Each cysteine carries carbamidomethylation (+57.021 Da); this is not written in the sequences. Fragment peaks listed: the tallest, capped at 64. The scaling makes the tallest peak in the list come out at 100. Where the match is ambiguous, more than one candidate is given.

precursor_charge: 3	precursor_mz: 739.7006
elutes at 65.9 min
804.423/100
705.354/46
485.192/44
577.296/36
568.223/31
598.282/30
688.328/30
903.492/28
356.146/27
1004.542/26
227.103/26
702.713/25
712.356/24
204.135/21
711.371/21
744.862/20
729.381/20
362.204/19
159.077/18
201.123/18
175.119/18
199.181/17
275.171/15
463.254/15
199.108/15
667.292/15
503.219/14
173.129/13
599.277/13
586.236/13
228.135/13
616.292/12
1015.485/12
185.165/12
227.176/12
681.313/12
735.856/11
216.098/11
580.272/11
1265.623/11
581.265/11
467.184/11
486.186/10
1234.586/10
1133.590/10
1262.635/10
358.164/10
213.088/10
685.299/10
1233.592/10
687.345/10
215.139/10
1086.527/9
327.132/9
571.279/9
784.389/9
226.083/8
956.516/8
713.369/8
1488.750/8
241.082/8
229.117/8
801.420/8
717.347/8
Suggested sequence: SAENTILPEEETVVQNTSAGK, probability 0.99
Molecular formula: C92H153N25O38 | Monoisotopic mass: 2216.0808 Da | Precursor error: -0.4 ppm | Cleavages seen: 14 of 20 | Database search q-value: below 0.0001 | From protein: Kinesin-like protein KIF14 (KIF14, Q15058) | Position in protein: 329-349 | Species: Homo sapiens
Fragment matches: 204.135 (y2); 275.171 (y3); 362.204 (y4); 463.254 (y5); 577.296 (y6); 705.354 (y7); 804.423 (y8); 903.492 (y9); 1004.542 (y10); 1133.590 (y11); 1262.635 (y12); 744.862 (y14++); 159.077 (b2); 616.292 (b6); 729.381 (b7); 687.345 (y7-H2O); 688.328 (y7-NH3); 735.856 (y14-H2O++); 486.186 (b5-NH3); 598.282 (b6-H2O); 599.277 (b6-NH3); 711.371 (b7-H2O); 712.356 (b7-NH3); 173.129 (internal TV-CO); 199.108 (internal PE-CO); 199.181 (internal IL-CO); 201.123 (internal TV); 215.139 (internal TI); 216.098 (internal NT); 227.103 (internal PE); 227.176 (internal IL); 228.135 (internal VQ); 356.146 (internal PEE); 485.192 (internal PEEE); 586.236 (internal PEEET)

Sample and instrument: Sampled organism(s): Homo sapiens. Conditions of this sample: time: 7 h; method: label-free. Digestion protease: trypsin. The spectra were recorded with HCD fragmentation.